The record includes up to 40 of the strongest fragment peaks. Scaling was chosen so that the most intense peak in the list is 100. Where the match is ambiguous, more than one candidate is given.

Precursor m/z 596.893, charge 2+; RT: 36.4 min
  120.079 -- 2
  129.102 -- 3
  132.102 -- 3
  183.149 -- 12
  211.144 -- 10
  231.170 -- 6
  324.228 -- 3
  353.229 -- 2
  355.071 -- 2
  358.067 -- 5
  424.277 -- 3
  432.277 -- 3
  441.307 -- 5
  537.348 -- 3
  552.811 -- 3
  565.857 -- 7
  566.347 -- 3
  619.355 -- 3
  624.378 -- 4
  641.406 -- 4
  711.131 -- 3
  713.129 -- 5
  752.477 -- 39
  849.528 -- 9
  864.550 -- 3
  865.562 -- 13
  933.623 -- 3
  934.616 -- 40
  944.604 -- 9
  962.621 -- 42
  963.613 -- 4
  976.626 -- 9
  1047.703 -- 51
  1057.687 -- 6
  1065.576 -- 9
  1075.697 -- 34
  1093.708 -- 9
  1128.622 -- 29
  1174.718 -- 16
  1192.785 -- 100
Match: VPRIASKPIIV
Probability correct: 99%
Chemical formula: C56H101N15O13 | Calculated monoisotopic mass: 1191.7703 Da | Intensity explained: 50% | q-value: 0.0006 | Source protein: Phosphatidylinositol-3,5-bisphosphate 3-phosphatase MTMR6 (MTMR6, Q9Y217) | Protein positions: 165-175 | Species: Homo sapiens | Precursor neutral mass: 1191.771 Da | Order taken from the database: P2-R3, I4-A5
Interpreted peaks: [(231.170, "y2"), (324.228, "int PII"), (353.229, "b3"), (441.307, "y4"), (537.348, "b5"), (624.378, "b6"), (752.477, "b7"), (849.528, "b8"), (934.616, "a9"), (944.604, "b9-18"), (962.621, "b9"), (1047.703, "a10"), (1057.687, "b10-18"), (1075.697, "b10"), (1093.708, "y10")]

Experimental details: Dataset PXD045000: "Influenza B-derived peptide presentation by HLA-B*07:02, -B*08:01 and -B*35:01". Taxon: Homo sapiens. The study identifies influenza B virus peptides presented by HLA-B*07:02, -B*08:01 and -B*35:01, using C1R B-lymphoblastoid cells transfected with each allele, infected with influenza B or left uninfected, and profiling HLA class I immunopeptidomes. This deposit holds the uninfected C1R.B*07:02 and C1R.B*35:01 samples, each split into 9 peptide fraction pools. Experimental condition: strain: C1R.B*07:02; material: B-lymphoblastoid cells; genotype: transfected with HLA-B*07:02; treatment: uninfected; extract: HLA class I peptides immunopurified with W6/32 antibody; fraction: pool 8. Peptides analyzed as is, no protease digest. Instrument of acquisition: Q Exactive.